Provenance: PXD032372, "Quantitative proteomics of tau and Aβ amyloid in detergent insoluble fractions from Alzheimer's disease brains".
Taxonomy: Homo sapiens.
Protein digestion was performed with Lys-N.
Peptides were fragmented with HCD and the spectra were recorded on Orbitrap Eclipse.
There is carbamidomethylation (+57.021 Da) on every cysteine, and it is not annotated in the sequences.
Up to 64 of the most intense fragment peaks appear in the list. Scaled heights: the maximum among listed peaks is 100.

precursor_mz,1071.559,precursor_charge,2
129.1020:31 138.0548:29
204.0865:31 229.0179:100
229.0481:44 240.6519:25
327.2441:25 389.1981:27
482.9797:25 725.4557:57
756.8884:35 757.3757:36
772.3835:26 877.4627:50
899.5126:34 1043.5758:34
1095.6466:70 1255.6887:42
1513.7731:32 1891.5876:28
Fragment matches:
| m/z | ion |
|---|---|
| 389.1981 | y4 |
| 327.2441 | b3 +KVV |
| 725.4557 | b7 |
| 899.5126 | b9 +SS |
| 1095.6466 | b11 +PV |
| 1255.6887 | b12 +C |
| 756.8884 | b14(2+) +QE |
| 877.4627 | b16(2+) +QL |
Best match: KVVSPTISSPVCQEQLIEAG (90%)
Modified residues: only the fixed ones | Formula: C92H156N24O32S | Bond coverage: 7 of 19 | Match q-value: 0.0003 | Organism: Homo sapiens